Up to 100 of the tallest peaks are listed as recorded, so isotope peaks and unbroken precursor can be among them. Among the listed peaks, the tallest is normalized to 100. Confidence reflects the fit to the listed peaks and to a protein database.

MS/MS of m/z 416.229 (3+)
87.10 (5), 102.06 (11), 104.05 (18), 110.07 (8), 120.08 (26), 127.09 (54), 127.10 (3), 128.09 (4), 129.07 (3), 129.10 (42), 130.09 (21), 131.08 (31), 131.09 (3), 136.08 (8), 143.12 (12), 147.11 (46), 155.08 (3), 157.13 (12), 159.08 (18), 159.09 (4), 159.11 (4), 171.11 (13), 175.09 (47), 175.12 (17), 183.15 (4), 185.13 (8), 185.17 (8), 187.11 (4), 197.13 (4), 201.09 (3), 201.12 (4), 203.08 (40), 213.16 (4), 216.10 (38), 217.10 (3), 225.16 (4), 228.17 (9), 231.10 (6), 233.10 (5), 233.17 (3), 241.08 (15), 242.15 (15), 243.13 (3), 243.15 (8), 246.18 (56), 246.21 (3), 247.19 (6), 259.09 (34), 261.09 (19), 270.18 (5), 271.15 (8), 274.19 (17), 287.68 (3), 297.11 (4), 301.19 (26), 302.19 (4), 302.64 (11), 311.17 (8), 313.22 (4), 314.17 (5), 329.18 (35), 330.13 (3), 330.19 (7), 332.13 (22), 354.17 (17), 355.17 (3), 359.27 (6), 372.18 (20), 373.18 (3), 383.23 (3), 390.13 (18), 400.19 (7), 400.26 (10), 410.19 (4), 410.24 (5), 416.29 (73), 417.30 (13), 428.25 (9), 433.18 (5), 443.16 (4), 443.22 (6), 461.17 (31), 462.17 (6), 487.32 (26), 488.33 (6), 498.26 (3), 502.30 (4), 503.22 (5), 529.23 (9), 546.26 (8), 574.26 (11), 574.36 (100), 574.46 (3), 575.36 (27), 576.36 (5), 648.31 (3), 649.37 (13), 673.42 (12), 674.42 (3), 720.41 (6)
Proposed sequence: AMEELVSAGLVK [almost certain]
Calculated mass: 1245.6639 Da; Order not fixed by the main ion series: A1-M2, A8-G9
Labelled peaks: y1 147.11 | y2 246.18 | y3 359.27 | y5 487.32 | y6 574.36 | y6^2 287.68 | y7 673.42 | b2 203.08 | b3 332.13 | b4 461.17 | b5 574.26 | y1-H2O 129.10 | y1-NH3 130.09 | y2-H2O 228.17 | b4-H2O 443.16 | a2 175.09 | a4 433.18 | a5 546.26 | internal-SAG 216.10 | internal-AGL 242.15 | internal-GLV 270.18 | internal-SAGL 329.18 | internal-EEL-H2O 354.17 | internal-EEL 372.18 | internal-MEE 390.13 | internal-MEEL 503.22 | imm. E 102.06 | imm. M 104.05 | y1-NH3 iso1 131.09 | internal-SAG iso1 217.10 | y2 iso1 247.19 | internal-SAGL iso1 330.19 | internal-EEL-H2O iso1 355.17 | internal-EEL iso1 373.18 | b4 iso1 462.17 | y5 iso1 488.33 | y6 iso1 575.36 | y6 iso2 576.36 | y7 iso1 674.42

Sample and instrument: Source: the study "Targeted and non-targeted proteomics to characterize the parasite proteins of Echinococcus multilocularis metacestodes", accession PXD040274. In terms of species, the sample is from Echinococcus multilocularis. Sample details: material: metacestode vesicle tissue; method: nanoLC C18, Q Exactive, data-dependent label-free. The digesting enzyme was trypsin. The fragments were produced by HCD.